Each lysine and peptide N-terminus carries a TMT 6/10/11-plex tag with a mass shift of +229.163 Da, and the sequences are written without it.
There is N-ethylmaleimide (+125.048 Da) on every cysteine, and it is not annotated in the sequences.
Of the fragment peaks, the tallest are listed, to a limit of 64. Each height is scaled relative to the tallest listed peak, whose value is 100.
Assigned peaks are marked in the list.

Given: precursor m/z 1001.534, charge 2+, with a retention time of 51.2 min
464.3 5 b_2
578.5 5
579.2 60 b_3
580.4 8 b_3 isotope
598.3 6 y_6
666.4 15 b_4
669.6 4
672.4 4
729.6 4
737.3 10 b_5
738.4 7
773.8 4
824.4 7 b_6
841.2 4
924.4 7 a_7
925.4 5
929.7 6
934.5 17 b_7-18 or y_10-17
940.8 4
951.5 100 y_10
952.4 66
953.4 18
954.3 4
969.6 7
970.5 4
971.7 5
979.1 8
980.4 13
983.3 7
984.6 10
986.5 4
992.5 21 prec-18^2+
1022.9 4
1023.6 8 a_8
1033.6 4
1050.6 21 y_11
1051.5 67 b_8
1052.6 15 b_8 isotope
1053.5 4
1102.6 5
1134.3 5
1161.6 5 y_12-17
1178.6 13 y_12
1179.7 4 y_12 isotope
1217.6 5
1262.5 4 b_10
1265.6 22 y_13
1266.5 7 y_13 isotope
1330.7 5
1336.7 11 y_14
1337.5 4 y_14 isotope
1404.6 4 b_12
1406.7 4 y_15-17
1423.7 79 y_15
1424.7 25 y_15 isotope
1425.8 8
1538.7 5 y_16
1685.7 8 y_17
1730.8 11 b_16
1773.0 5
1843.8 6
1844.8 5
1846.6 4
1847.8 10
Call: SFDSASQVPNAAAAAIPR
Probability correct: 99%
Mods: only the fixed ones | Chemical formula: C84[13C]4H141N24[15N]O28 | Explained intensity: 69% | Source protein: Cytospin-A (Specc1l, Q2KN98) | Residues the ladder does not order: P9-N10, A13-I16, P17-R18

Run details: The sample comes from Mus musculus. Proteins were cut into peptides with trypsin. The instrument was LTQ Orbitrap Velos, and the fragmentation method was CID. Low-resolution MS/MS; allow 0.5 m/z on fragment masses.